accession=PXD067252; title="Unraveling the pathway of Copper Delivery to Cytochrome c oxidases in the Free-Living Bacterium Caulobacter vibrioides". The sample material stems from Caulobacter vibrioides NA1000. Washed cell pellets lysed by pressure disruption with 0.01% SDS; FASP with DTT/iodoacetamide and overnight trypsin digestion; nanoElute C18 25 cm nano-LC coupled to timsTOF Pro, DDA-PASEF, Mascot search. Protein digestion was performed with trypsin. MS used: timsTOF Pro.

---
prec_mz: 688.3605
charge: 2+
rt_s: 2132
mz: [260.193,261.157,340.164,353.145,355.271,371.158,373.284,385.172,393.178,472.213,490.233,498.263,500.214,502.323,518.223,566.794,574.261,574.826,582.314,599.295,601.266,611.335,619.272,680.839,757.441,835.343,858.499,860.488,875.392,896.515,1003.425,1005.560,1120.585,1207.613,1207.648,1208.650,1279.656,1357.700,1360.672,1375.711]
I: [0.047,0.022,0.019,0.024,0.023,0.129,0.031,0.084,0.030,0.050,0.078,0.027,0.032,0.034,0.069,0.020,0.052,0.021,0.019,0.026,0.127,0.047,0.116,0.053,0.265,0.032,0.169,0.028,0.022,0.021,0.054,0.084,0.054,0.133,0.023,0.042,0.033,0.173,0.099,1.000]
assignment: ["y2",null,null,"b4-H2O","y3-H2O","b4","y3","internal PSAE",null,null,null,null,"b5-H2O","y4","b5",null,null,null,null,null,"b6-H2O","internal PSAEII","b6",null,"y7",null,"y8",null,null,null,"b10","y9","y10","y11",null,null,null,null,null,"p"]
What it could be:
1. PASDFTPSAEIIK (99%)
Molecular formula: C62H98N14O21
Monoisotopic mass: 1374.7031 Da
Error: +2.4 ppm
Share of listed intensity explained: 74%
Backbone bonds with an ion: 8 of 12
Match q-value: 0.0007
Protein match: Aminopeptidase (CCNA_02933, A0A0H3CBT6)
Residues: 45-57
Protein's organism: Caulobacter vibrioides
Cleavage: one end was not made by the enzyme